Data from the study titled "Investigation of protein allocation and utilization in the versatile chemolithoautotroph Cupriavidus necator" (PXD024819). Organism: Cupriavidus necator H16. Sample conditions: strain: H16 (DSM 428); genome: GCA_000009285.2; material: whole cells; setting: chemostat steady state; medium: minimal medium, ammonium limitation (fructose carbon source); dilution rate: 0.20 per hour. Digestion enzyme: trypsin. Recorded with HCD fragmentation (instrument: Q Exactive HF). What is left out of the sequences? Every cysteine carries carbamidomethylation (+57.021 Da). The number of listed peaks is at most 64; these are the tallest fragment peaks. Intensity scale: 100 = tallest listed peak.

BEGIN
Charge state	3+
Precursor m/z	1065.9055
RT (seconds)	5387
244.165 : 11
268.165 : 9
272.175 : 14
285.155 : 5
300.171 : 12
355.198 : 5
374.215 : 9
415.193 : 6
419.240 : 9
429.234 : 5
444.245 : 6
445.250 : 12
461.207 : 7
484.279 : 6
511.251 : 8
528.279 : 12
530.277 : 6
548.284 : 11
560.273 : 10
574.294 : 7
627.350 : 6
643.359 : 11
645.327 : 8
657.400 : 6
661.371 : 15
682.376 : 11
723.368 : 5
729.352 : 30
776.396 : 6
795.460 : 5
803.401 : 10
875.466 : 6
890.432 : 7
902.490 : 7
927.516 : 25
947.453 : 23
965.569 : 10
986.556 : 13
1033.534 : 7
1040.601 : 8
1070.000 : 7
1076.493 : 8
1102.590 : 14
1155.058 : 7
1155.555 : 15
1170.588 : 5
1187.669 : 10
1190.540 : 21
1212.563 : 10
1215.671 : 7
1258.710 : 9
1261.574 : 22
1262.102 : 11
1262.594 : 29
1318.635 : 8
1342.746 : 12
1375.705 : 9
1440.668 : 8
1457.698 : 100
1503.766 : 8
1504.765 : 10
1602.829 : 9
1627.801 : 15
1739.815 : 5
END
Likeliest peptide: WLFTLPVVTVADLLGLPVANEGSSAAEAAQR (99%)
Mods: none | Formula: C145H231N37O44 | Monoisotopic mass: 3194.6976 Da | Mass error: -0.9 ppm | Share of listed intensity explained: 52% | Protein: Cytochrome P450 (cypX, Q0JYI6) | Location: 138-168 | Measured neutral mass: 3194.695 Da
Labelled peaks: int(GLP) at 268.17 | a(2)+ at 272.18 | int(VAN) at 285.16 | b(2)+ at 300.17 | y(3)+ at 374.22 | a(3)+ at 419.24 | y(4)+ at 445.25 | int(PVANE) at 511.25 | b(4)-H2O+ at 530.28 | b(4)+ at 548.28 | y(5)+ at 574.29 | b(5)-H2O+ at 643.36 | y(6)+ at 645.33 | b(5)+ at 661.37 | y(15)++ at 729.35 | y(8)+ at 803.40 | y(9)+ at 890.43 | y(10)+ at 947.45 | y(11)+ at 1076.49 | y(12)+ at 1190.54 | y(13)+ at 1261.57 | b(12)+ at 1342.75 | y(15)-NH3+ at 1440.67 | y(15)+ at 1457.70 | y(17)+ at 1627.80